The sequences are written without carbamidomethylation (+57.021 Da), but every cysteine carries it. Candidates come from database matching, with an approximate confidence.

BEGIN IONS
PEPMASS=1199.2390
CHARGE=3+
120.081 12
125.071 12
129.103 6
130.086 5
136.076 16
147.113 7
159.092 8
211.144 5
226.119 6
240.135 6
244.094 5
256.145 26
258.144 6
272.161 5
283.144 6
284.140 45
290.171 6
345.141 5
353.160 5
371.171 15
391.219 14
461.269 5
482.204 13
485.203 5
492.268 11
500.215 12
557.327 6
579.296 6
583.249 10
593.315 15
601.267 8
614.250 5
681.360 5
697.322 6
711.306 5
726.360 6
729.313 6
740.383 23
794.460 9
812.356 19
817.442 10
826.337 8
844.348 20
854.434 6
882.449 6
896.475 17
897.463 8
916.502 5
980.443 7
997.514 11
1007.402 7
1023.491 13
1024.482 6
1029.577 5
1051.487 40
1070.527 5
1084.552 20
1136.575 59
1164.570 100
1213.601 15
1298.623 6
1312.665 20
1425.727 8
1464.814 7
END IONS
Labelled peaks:
ion	m/z
y1 +K	147.113
y2 +E[Methyl]	290.171
y3 +T	391.219
y4 +T	492.268
y5 +T	593.315
y6 +F	740.383
y8 +GV	896.475
y9 +T	997.514
y10 +S	1084.552
y11 +E	1213.601
y12 +V	1312.665
b5	697.322
b6 +D	812.356
b8 +PA	980.443
b9 +A	1051.487
b10 +I	1164.570
y1-18	129.103
y1-17	130.086
y2-18	272.161
a2	283.144
a9	1023.491
a10	1136.575
internal IP	211.144
internal PAA	240.135
internal GAD	244.094
internal PW-28	256.145
internal TGV	258.144
internal PW	284.140
internal TGAD	345.141
internal PWS-18	353.160
internal PWS	371.171
internal PWSE	500.215
F immonium	120.081
Y immonium	136.076
W immonium	159.092
ID: FYTERDPAAIPWSETGADYIVESTGVFTTTE[Methyl]K
P(correct): 90%
Elemental formula: C163H239N37O55
Error: -2.5 ppm
Backbone bonds with an ion: 16 of 31
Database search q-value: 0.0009
Protein: Glyceraldehyde-3-phosphate dehydrogenase (gpd-1, P54118)
Species: Neurospora crassa

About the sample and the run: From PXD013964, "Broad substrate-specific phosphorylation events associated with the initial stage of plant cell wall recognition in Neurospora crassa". Sample source (organism): Neurospora crassa. The digestion used trypsin. For these measurements the instrument was Q Exactive.